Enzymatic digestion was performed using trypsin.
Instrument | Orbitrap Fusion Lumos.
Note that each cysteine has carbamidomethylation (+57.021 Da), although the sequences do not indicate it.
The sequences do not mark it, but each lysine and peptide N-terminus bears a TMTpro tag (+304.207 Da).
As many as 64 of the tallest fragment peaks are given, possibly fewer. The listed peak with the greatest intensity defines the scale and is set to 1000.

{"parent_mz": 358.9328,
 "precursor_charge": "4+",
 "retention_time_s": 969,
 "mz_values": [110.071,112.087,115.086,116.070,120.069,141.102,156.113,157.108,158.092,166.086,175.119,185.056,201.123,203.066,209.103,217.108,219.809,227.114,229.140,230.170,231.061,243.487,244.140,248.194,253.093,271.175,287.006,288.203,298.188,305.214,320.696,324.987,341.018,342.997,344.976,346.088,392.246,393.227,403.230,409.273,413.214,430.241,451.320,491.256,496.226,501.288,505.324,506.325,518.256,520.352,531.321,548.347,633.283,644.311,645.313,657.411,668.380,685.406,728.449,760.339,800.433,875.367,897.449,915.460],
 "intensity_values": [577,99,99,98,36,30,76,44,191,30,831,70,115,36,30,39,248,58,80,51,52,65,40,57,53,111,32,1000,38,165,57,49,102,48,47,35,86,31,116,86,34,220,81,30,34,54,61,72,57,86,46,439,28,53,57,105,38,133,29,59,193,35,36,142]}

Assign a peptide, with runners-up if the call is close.
SRHDDDDIR
Posterior probability: 99%

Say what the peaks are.
175.119 y1
288.203 y2
403.230 y3
518.256 y4
633.283 y5
392.246 b1
548.347 b2
685.406 b3
229.140 b3 3+
800.433 b4
915.460 b5
157.108 y1-H2O
158.092 y1-NH3
271.175 y2-NH3
531.321 b2-NH3
668.380 b3-NH3
897.449 b5-H2O
520.352 a2
657.411 a3
203.066 int. DD-CO
231.061 int. DD
253.093 int. HD
346.088 int. DDD
110.071 immonium H
112.087 immonium R-NH3
305.214 intact tag

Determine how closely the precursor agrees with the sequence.
-0.4 ppm, based on a calculated m/z of 358.9330.

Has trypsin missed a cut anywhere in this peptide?
The peptide has 1, after R2.